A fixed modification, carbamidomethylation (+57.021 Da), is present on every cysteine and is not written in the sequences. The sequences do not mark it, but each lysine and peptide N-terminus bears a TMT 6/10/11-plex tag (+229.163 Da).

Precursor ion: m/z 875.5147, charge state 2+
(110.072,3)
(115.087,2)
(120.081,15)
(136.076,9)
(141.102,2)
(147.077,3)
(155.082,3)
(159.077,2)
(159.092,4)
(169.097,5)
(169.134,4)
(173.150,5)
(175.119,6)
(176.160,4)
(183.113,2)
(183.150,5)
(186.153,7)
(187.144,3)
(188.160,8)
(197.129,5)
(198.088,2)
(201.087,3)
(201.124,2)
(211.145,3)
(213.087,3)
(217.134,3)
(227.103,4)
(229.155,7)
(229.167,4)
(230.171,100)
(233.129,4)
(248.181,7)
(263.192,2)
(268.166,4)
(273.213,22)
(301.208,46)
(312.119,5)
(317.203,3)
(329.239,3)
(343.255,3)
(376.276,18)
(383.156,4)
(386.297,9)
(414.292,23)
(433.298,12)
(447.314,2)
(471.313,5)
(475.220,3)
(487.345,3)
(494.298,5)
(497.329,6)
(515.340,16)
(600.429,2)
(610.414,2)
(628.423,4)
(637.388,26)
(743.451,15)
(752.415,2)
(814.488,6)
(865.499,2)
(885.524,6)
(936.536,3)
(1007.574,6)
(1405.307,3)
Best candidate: AITIDAALDGFGK (confidence 99%)
Calculated mass: 1749.0078 Da | Precursor mass error: +4.0 ppm | Matched intensity: 67% | Bond coverage: 11 of 12
Assignments:
376.28 y1 +K
433.30 y2 +G
637.39 y4 +GF
752.42 y5 +D
865.50 y6 +L
936.54 y7 +A
1007.57 y8 +A
301.21 b1 +A
414.29 b2 +I
515.34 b3 +T
628.42 b4 +I
743.45 b5 +D
814.49 b6 +A
885.52 b7 +A
497.33 b3-H2O
610.41 b4-H2O
273.21 a1
386.30 a2
487.35 a3
600.43 a4
120.08 imm. F
230.17 intact tag

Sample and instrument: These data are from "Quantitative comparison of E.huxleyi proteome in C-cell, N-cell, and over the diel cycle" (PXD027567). The analysed material came from Emiliania huxleyi. Proteins were cut into peptides with trypsin. The instrument was Q Exactive HF, and the fragmentation method was HCD.